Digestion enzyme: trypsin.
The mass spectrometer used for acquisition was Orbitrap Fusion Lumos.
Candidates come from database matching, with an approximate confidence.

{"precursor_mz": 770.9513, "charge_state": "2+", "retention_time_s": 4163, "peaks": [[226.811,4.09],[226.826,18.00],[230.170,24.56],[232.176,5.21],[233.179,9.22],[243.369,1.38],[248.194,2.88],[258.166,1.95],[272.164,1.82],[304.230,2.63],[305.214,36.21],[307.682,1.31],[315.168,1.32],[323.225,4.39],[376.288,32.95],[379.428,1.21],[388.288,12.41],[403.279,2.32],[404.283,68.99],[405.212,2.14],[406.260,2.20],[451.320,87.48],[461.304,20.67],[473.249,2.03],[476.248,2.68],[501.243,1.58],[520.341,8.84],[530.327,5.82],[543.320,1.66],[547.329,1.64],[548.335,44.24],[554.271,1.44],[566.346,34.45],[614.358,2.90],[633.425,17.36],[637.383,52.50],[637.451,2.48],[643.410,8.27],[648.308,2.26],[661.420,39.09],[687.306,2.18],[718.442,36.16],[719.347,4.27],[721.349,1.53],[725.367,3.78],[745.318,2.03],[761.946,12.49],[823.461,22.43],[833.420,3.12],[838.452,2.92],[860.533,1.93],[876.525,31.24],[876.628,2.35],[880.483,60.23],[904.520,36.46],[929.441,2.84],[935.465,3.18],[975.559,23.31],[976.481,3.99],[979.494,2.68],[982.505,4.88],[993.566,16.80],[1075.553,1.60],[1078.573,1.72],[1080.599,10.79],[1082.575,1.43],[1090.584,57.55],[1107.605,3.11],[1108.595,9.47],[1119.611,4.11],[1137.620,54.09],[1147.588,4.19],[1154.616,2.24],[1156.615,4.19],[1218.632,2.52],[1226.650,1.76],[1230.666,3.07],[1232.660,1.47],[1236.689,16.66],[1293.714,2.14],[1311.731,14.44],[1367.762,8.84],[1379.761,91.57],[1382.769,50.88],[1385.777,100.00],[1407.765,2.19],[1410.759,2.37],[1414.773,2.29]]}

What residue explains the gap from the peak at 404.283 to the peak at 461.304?
Taking the difference yields 57.021, in agreement with glycine (G), residue mass 57.021.

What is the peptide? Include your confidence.
(tmtpro)-VGSLGWAN(deam)K(tmtpro)
Assignment confidence: confident
Competing matches: none

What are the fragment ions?
cleaved tag: 305.214
internal GSLG: 315.168
a1+: 376.288
b1+: 404.283
y1+: 451.320
b2+: 461.304
a3+: 520.341
b3-H2O+: 530.327
b3+: 548.335
y2+: 566.346
a4+: 633.425
y3+: 637.383
b4-H2O+: 643.410
b4+: 661.420
b5+: 718.442
precursor-H2O++: 761.946
y4+: 823.461
a6+: 876.525
y5+: 880.483
b6+: 904.520
b7+: 975.559
y6+: 993.566
y7+: 1080.599
b8+: 1090.584
y8-H2O+: 1119.611
y8+: 1137.620

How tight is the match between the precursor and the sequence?
From the calculated m/z, 770.9526, an error of -1.7 ppm follows.

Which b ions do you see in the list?
b1, b2, b3, b4, b5, b6, b7 and b8.

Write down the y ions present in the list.
y1, y2, y3, y4, y5, y6, y7 and y8.

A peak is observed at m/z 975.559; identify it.
Peak m/z 975.559 -> b7+: the first 7 residues (VGSLGWA), charge 1+.